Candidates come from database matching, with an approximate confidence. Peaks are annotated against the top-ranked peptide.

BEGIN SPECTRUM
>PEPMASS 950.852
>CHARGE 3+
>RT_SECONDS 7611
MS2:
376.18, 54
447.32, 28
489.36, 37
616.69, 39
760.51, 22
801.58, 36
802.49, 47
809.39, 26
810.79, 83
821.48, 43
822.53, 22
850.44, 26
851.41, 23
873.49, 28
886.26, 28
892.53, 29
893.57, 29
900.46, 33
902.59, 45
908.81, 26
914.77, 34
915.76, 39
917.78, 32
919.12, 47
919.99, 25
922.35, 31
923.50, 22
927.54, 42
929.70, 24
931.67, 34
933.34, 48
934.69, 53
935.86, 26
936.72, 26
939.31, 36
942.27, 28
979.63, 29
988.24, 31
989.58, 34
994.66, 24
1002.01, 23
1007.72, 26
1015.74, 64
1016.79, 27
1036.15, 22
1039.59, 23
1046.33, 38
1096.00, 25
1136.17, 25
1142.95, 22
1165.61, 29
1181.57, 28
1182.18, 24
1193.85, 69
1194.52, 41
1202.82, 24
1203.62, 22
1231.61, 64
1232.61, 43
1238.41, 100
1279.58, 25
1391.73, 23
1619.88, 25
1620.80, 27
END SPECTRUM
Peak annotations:
* 376.18 = y1
* 447.32 = y2
* 821.48 = y5
* 892.53 = y6
* 1231.61 = y9
* 989.58 = y15++
* 1194.52 = y18++
* 873.49 = b5
* 1165.61 = b7
* 1391.73 = b9
* 1619.88 = b11
* 810.79 = b11++
* 1015.74 = b15++
* 1096.00 = b16++
* 1202.82 = b18++
* 1238.41 = b19++
* 801.58 = b11-H2O++
* 822.53 = y5 isotope
* 1232.61 = y9 isotope
* 1620.80 = b11 isotope
Possible peptides:
- [+229.1629]-FSVFYYEILNNPELAC[+57.0215]TLAK[+229.1629] (prob. 99%)
Modifications: a TMT 6/10/11-plex tag on the N-terminus, carbamidomethylation on C16 and a TMT 6/10/11-plex tag on K20
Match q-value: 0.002
Protein: 14-3-3 protein theta (YWHAQ, P27348)
Taxon: Homo sapiens
Observed mass: 2849.534 Da
Order not shown by the fragments: F1-S2, V3-Y5, Y6-E7, P12-L14, T17-L18

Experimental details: The analysed material came from Homo sapiens. The sample: material: formalin-fixed paraffin-embedded tumour tissue; clinical group: soft tissue sarcoma; mixed: 10 sarcoma patient samples plus pooled reference; fraction: high-pH fraction 04. Protease: trypsin. Data were collected with CID fragmentation on Orbitrap Fusion Lumos. Fragments were measured at unit resolution, so match them within 0.5 m/z.